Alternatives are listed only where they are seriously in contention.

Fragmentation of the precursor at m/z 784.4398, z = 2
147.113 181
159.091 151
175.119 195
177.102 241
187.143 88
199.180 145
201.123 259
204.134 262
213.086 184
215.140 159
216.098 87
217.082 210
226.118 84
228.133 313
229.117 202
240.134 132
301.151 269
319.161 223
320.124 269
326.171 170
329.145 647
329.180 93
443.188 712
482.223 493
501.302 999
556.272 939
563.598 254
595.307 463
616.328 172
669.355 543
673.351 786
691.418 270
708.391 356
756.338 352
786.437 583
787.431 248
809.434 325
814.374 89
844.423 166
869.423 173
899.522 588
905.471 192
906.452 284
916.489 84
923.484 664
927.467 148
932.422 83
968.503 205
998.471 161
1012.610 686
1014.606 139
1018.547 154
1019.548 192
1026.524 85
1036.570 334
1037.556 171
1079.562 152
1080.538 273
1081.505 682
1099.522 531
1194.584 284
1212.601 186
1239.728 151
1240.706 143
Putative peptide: [+43.0058]-GDINILLIGDPSVAK
Reliability: 0.99
PTMs: carbamylation on the N-terminus
Molecular formula: C69H118N18O23
Mass error: +2.1 ppm
Organism: Homo sapiens
Neutral mass: 1566.865 Da
Residues the ladder does not order: G1-I3, P11-A14
Peak assignments:
147.113 181 y1
159.091 151 ?
175.119 195 ?
177.102 241 ?
187.143 88 ?
199.180 145 ?
201.123 259 y2-NH3
204.134 262 ?
213.086 184 ?
215.140 159 ?
216.098 87 ?
217.082 210 ?
226.118 84 ?
228.133 313 ?
229.117 202 ?
240.134 132 ?
301.151 269 a3
319.161 223 ?
320.124 269 ?
326.171 170 ?
329.145 647 b3
329.180 93 ?
443.188 712 b4
482.223 493 ?
501.302 999 y5
556.272 939 b5
563.598 254 ?
595.307 463 ?
616.328 172 y6
669.355 543 b6
673.351 786 y7
691.418 270 ?
708.391 356 ?
756.338 352 ?
786.437 583 y8
787.431 248 ?
809.434 325 ?
814.374 89 ?
844.423 166 ?
869.423 173 ?
899.522 588 y9
905.471 192 ?
906.452 284 ?
916.489 84 ?
923.484 664 ?
927.467 148 ?
932.422 83 ?
968.503 205 ?
998.471 161 ?
1012.610 686 y10
1014.606 139 ?
1018.547 154 ?
1019.548 192 ?
1026.524 85 ?
1036.570 334 ?
1037.556 171 ?
1079.562 152 ?
1080.538 273 ?
1081.505 682 ?
1099.522 531 ?
1194.584 284 ?
1212.601 186 ?
1239.728 151 y12
1240.706 143 ?

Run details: organism=Homo sapiens. The sample: strain: NB4; material: cells; medium: RPMI-1640; method: label-free nanoLC-MS/MS, Q Exactive, Top10 HCD. Cleaved with trypsin. Fragmented using HCD.